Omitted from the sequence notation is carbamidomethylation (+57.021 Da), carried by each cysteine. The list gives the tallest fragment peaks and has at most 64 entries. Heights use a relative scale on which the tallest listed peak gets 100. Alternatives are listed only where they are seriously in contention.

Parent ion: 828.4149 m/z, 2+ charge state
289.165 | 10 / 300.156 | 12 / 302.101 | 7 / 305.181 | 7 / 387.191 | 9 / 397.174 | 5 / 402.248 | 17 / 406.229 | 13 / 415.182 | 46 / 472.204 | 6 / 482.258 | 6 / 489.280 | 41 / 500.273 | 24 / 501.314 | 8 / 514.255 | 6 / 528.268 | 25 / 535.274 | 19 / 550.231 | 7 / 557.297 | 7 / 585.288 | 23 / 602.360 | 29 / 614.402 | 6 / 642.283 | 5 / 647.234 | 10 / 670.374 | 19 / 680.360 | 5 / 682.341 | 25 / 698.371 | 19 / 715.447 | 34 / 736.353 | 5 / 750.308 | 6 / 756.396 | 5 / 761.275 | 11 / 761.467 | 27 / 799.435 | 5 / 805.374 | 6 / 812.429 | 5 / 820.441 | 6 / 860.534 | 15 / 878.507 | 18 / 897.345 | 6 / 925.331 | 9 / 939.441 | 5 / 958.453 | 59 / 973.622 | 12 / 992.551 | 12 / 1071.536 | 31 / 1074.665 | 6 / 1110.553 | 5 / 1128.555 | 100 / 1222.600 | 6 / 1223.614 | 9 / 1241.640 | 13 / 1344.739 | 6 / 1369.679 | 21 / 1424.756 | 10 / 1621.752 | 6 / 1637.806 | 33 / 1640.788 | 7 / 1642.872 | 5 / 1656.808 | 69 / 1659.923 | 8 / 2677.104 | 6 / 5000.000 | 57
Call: LADDLGLEFFETSAK
Confidence in the match: 99%
Also possible: none in contention
Precursor mass error: +3.8 ppm
Intensity explained: 44%
Cleavages seen: 10 of 14
Peak assignments: 300.16: b3, 302.10: ADD internal, 305.18: y3, 397.17: b4-H2O, 406.23: y4, 415.18: b4, 500.27: a5, 528.27: b5, 535.27: y5, 557.30: a6, 585.29: b6, 670.37: a7, 680.36: b7-H2O, 682.34: y6, 698.37: b7, 736.35: y13++, 958.45: y8, 1071.54: y9, 1110.55: y10-H2O, 1128.56: y10, 1241.64: y11

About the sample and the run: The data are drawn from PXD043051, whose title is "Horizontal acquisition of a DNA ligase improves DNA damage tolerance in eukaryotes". The sample was obtained from Adineta vaga. Recorded for this sample: material: whole animal soluble protein extract. Cleavage enzyme: trypsin. The instrument in this experiment was timsTOF Pro.